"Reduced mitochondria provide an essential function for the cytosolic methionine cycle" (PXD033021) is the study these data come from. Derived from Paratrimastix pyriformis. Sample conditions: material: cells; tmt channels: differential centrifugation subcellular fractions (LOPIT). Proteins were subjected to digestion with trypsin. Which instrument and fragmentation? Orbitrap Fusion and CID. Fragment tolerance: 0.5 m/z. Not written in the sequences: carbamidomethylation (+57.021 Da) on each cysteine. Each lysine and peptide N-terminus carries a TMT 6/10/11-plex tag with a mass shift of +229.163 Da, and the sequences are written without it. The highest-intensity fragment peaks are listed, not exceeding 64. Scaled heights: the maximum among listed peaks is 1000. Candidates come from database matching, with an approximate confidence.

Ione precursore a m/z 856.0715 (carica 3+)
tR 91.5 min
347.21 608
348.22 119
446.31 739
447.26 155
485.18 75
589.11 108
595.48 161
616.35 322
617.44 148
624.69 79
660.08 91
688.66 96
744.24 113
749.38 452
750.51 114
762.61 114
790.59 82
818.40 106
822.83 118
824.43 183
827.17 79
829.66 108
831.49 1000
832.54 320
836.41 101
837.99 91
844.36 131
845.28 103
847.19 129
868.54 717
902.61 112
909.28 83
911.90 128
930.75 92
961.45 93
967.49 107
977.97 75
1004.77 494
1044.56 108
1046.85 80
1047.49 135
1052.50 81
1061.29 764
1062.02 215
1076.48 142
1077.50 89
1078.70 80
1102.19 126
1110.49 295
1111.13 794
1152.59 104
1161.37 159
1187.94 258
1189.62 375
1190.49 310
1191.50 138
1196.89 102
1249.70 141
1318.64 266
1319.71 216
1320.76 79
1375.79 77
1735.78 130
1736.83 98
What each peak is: 347.21 -> y3 +TAR, 446.31 -> y4 +V, 616.35 -> y6 +GI, 831.49 -> y8 +SQ, 1044.56 -> y10 +NV, 624.69 -> y12²⁺ +GM[Oxidation], 909.28 -> y17²⁺, 749.38 -> b4, 961.45 -> b6 +PD, 1076.48 -> b7 +D, 1189.62 -> b8 +I, 595.48 -> b8²⁺, 1318.64 -> b9 +E, 1375.79 -> b10 +G, 688.66 -> b10²⁺, 1735.78 -> b13 +M[Oxidation]NV, 868.54 -> b13²⁺, 911.90 -> b14²⁺ +S, 1004.77 -> b16²⁺ +QG, 1061.29 -> b17²⁺ +I, 1110.49 -> b18²⁺ +V, 1161.37 -> b19²⁺ +T, 1196.89 -> b20²⁺ +A, 818.40 -> a5, 447.26 -> y4 13C, 617.44 -> y6 13C, 750.51 -> b4 13C, 832.54 -> y8 13C, 1077.50 -> b7 13C, 1190.49 -> b8 13C, 1319.71 -> b9 13C, 1736.83 -> b13 13C
Peptide call: EETCPDDIEGM[Oxidation]NVSQGIVTAR
Confidence: very strong, 99%
PTMs: oxidation on M11
Calculated monoisotopic mass: 2565.1890 Da
Error: +1.4 ppm
Intensity explained: 67%
Bonds covered: 15 of 20
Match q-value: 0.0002
Residues the ladder does not order: E1-C4, P5-D6, N12-V13